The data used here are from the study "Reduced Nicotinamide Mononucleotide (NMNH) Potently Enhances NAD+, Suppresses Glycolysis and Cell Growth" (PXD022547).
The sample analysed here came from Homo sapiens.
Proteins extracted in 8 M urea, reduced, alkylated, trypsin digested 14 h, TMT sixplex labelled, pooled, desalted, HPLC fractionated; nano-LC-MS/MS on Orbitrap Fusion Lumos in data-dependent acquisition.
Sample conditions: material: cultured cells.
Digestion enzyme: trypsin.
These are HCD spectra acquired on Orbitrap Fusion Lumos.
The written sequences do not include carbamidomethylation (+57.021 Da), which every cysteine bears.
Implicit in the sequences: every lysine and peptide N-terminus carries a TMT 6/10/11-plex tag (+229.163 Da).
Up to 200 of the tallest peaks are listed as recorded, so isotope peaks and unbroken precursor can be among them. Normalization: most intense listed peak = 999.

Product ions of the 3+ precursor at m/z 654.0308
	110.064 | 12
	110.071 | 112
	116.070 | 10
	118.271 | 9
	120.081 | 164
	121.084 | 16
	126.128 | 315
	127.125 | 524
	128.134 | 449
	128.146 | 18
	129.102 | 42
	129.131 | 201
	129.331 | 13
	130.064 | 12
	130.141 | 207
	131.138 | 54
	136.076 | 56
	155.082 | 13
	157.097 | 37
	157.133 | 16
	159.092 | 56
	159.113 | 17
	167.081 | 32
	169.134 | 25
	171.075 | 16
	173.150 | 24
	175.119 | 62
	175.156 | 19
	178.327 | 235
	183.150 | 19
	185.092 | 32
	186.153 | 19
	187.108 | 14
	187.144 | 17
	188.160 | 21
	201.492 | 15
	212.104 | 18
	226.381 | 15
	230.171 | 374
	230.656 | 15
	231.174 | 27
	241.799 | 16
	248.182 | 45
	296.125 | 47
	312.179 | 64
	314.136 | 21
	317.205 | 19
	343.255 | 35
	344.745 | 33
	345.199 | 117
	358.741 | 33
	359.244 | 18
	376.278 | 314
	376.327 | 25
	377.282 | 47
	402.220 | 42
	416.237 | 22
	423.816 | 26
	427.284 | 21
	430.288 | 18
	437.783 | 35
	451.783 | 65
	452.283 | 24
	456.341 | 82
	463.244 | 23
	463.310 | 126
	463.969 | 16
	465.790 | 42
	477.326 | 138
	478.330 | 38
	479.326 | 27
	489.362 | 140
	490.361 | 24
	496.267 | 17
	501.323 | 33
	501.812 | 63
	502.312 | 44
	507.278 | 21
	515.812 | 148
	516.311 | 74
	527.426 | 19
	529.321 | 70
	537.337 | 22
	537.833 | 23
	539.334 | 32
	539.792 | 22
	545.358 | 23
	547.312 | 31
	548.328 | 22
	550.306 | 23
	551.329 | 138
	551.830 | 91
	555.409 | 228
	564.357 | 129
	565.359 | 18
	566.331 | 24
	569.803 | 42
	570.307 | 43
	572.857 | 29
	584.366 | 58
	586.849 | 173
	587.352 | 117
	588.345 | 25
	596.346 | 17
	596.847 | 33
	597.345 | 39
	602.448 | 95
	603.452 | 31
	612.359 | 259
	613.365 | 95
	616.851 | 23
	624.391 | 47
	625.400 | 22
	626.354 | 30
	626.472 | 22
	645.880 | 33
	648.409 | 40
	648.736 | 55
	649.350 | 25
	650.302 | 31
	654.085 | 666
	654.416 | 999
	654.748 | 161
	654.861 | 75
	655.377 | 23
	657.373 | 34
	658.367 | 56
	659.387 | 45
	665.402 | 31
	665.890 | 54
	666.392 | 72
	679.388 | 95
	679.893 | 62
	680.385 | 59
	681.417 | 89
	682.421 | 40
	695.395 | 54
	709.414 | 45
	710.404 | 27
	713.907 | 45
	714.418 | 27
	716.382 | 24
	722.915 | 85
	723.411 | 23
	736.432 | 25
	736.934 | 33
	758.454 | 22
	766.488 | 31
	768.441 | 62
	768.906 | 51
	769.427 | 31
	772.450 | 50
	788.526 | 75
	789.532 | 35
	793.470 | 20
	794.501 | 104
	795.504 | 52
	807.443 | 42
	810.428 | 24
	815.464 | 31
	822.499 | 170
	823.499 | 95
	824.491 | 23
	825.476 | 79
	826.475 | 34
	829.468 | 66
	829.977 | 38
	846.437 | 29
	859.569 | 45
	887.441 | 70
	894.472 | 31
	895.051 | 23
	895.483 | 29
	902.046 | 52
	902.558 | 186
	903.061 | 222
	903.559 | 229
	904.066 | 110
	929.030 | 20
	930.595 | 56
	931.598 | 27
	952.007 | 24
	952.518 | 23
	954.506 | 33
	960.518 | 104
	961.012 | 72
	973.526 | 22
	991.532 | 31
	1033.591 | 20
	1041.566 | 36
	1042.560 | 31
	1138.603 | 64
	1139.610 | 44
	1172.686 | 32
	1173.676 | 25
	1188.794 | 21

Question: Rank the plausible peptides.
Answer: N[+0.9840]GPLPIPSEGSGFTK
Confidence: 99%
Also possible: none in contention

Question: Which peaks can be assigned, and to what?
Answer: imm. F (120.081), imm. F 13C (121.084), reporter ion (126.128), reporter ion (127.125), reporter ion (128.134), reporter ion (129.131), reporter ion (130.141), reporter ion (131.138), whole tag (230.171), y2-NH3(2+) (230.656), whole tag 13C (231.174), int(PSE-H2O) (296.125), int(PSE) (314.136), a1 (317.205), b1 (345.199), y1 (376.278), y1 13C (377.282), b2 (402.220), y2 (477.326), y2 13C (478.330), y9(2+) (569.803), y9(2+) 13C (570.307), a4 (584.366), b4 (612.359), b4 13C (613.365), y3 (624.391), y3 13C (625.400), y10(2+) (626.354), y4 (681.417), y4 13C (682.421), b5 (709.414), y5 (768.441), a6 (794.501), a6 13C (795.504), b6 (822.499), b6 13C (823.499), y6 (825.476), y6 13C (826.475), y7 (954.506), y9 (1138.603), y9 13C (1139.610)

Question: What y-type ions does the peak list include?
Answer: y1, y2, y3, y4, y5, y6, y7, y9 and y10.

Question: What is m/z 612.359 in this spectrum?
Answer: m/z 612.359 is identified as b4, representing the first 4 residues (NGPL), charge 1+.

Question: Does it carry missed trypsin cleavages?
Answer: The peptide contains none.

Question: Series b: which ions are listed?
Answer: b1, b2, b4, b5 and b6.